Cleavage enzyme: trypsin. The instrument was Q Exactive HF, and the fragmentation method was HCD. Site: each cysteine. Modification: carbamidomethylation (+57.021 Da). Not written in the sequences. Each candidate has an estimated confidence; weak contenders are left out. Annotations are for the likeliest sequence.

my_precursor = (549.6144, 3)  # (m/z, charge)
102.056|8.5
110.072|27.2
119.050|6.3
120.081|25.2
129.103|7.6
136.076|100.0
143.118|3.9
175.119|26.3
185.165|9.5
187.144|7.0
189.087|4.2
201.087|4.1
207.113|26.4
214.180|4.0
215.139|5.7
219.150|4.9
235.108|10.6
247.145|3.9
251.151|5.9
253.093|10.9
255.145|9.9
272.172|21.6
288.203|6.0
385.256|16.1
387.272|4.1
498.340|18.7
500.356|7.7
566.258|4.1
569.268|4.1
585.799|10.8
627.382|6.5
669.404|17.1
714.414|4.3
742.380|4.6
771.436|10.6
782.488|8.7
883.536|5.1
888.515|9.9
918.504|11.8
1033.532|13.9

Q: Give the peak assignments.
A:
m/z 136.08: imm. Y
m/z 110.07: imm. H
m/z 207.11: a2
m/z 175.12: y1
m/z 120.08: imm. F
m/z 272.17: y2
m/z 498.34: y4
m/z 385.26: y3
m/z 1033.53: y9
m/z 918.50: y8
m/z 253.09: HD internal
m/z 585.80: y10(2+)
m/z 235.11: b2
m/z 771.44: y7
m/z 255.15: y2-NH3
m/z 102.06: imm. E
m/z 627.38: y5
m/z 251.15: LH internal
m/z 742.38: y13(2+)
m/z 714.41: y6
m/z 201.09: AE internal

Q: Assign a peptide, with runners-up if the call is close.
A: YAELHDFGSEILPR
Conf.: very high, 99%
Next best: none close

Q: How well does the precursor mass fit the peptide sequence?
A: The theoretical m/z is 549.6106, which gives an error of +6.9 ppm.

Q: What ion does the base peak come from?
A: At m/z 136.076 the ion is imm. Y, which denotes the immonium ion of tyrosine.

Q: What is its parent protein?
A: Glucose-1-phosphate adenylyltransferase large subunit, chloroplastic/amyloplastic (AGP-L, P12299, Triticum aestivum), residues 321 to 334 (other genes whose proteins hold it: 7).

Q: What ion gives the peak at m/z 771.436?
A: Identity of m/z 771.436: y7 - the last 7 residues (GSEILPR), charge 1+.